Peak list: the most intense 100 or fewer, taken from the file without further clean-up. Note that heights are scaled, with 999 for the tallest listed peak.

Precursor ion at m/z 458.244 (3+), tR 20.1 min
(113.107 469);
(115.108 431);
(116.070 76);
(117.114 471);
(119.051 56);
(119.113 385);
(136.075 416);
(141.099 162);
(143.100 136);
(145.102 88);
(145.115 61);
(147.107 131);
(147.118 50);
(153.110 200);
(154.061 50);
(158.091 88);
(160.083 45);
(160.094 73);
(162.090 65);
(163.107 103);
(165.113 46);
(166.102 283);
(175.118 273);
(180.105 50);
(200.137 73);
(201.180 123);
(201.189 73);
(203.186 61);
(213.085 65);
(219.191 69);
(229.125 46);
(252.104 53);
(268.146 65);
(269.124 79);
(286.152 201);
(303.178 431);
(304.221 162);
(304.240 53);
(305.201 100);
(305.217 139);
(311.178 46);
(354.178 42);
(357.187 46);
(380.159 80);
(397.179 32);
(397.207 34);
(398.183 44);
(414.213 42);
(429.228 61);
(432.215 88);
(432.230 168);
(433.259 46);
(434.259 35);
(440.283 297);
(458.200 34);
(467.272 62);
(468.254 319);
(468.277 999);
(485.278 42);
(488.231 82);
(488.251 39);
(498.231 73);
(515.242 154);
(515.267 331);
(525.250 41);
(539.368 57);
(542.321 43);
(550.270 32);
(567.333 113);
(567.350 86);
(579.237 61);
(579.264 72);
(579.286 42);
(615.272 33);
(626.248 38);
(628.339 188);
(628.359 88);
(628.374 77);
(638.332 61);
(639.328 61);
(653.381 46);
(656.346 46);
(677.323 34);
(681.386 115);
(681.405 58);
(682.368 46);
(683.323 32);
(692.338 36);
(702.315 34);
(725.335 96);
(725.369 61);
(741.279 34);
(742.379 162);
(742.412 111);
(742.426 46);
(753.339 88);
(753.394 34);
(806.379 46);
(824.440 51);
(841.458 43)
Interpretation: [+304.2054]-YVNLM[+15.9949]EQR
Conf.: very high
Modified residues: an iTRAQ 8-plex tag on the N-terminus and oxidation on M5
Elemental formula: C52[13C]7H97N16[15N]O18S
Monoisotopic mass: 1371.7123 Da
Intensity explained: 46%
Bonds covered: 7 of 7
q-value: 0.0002
Source protein: 1-phosphatidylinositol 4,5-bisphosphate phosphodiesterase (PLCB1, A0ABI7X739)
Residues: 816-823
Taxon: Felis catus
Residues the ladder does not order: none
Peak identities:
113.107: reporter ion
115.108: reporter ion
117.114: reporter ion
119.113: reporter ion
136.075: imm Y
158.091: y1-NH3
175.118: y1
286.152: y2-NH3
303.178: y2
414.213: y3-H2O
432.215: y3
440.283: a1
468.277: b1
567.350: b2
579.264: y4
628.339: y5-CH4SO
653.381: a3
681.386: b3
692.338: y5
742.379: y6-CH4SO
806.379: y6

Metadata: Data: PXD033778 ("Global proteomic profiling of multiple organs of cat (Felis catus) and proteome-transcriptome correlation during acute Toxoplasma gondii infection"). Sample from Felis catus. Conditions of this sample: time: 7 days post-infection. Cleaved with trypsin. Mass spectrometer used: TripleTOF 5600.